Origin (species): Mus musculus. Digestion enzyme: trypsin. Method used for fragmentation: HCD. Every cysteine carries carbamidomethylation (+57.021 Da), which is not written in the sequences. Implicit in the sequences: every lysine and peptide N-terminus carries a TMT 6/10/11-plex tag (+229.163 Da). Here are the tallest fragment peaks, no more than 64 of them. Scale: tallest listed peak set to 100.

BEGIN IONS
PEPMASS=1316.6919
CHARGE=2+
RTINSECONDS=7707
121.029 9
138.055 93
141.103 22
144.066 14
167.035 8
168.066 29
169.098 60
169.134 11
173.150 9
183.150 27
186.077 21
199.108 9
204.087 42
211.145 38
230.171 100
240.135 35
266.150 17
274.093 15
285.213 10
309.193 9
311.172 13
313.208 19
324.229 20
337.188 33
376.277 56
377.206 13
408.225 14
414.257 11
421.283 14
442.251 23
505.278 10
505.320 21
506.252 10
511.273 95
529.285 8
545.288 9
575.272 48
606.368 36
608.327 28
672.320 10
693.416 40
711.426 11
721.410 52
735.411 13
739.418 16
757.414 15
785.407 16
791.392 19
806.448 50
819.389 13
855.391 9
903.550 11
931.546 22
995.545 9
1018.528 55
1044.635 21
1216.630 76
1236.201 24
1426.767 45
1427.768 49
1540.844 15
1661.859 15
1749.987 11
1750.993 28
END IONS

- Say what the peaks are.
  230.171 intact tag, 324.229 IPI internal, 376.277 y1, 377.206 b1, 421.283 PIPI internal, 442.251 b2-CH4SO, 505.320 y2, 506.252 b2, 575.272 b3-H3PO4, 606.368 y3, 672.320 b4-H3PO4, 735.411 y4, 785.407 b5-H3PO4, 806.448 y5, 819.389 b5-CH4SO, 995.545 b7-H3PO4, 1018.528 y7, 1216.630 y9, 1426.767 y11, 1427.768 y11 iso1, 1749.987 y14

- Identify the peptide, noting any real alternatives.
  M(ox)ES(ph)PIPILPLPTPDAETEK (99%)

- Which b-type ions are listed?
  b1 and b2.

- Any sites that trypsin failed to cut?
  It has none.

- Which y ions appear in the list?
  y1, y2, y3, y4, y5, y7, y9, y11 and y14.

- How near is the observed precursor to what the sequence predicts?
  Calculated m/z: 1316.6835; error: +6.4 ppm.